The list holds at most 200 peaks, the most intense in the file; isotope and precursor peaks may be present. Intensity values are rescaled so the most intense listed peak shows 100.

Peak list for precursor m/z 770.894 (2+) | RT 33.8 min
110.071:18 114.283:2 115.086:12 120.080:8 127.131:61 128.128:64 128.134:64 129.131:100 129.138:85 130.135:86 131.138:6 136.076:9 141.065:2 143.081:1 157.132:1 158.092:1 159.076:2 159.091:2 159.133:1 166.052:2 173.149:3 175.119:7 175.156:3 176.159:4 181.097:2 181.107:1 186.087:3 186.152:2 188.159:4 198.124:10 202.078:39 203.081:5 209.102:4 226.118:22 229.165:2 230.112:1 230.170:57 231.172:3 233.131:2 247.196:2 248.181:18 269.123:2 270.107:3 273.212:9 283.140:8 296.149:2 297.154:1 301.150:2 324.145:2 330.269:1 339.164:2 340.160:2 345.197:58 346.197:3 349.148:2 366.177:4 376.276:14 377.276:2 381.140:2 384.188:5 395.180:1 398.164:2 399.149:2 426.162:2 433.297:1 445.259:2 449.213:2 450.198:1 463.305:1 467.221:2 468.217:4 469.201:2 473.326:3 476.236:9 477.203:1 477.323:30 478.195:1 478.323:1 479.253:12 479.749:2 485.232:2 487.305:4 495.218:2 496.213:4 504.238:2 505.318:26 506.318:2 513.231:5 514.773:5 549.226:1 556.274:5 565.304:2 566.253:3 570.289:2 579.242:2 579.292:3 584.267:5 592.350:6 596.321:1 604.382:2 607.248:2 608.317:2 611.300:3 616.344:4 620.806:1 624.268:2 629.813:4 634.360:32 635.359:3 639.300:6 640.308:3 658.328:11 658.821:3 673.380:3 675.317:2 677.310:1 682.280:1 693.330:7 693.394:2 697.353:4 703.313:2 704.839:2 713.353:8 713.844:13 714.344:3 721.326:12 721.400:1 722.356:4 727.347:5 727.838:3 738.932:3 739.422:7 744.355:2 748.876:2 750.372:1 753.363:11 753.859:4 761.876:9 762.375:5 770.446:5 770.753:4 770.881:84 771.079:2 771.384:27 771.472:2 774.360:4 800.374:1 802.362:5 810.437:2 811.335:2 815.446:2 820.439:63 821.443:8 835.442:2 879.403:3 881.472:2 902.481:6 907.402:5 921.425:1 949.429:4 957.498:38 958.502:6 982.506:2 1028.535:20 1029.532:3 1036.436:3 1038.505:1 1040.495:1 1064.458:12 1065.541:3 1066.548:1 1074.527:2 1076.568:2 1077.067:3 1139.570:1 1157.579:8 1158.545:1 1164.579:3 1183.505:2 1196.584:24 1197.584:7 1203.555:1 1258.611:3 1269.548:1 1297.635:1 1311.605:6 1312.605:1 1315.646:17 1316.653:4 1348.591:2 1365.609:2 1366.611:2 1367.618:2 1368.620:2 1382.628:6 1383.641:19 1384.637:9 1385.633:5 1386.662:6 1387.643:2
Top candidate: (tmt)-N(deam)MYYFDTK(tmt)
Confidence: confident, 99%
Intensity explained: 45% | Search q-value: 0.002 | Source protein: Histidine kinase (EU348_11355, A0A411DMZ9) | Position in protein: 151-158 | Order taken from the database: none
Explained peaks: y1 = 376.276; y2 = 477.323; y3 = 592.350; y4 = 739.422; y5 = 902.481; y6 = 1065.541; y7 = 1196.584; b1 = 345.197; b2 = 476.236; b3 = 639.300; b4 = 802.362; b5 = 949.429; b6 = 1064.458; y4-H2O = 721.400; a3 = 611.300; internal-YFD = 426.162; imm(F) = 120.080; imm(Y) = 136.076; intact tag = 230.170; tag reporter = 127.131; tag reporter = 128.128; tag reporter = 128.134; tag reporter = 129.131; tag reporter = 129.138; tag reporter = 130.135; tag reporter = 131.138; intact tag isotope = 231.172; b1 isotope = 346.197; y1 isotope = 377.276; y2 isotope = 478.323; b3 isotope = 640.308; y6 isotope = 1066.548; y7 isotope = 1197.584

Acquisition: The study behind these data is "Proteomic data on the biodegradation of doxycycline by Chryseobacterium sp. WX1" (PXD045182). Sample source (organism): Chryseobacterium sp. P567. Sample details: strain: WX1; material: cells; time: 24 h; medium: doxycycline degradation medium. The digestion used trypsin. Instrument used: Orbitrap Exploris 480. Fragmentation used: HCD.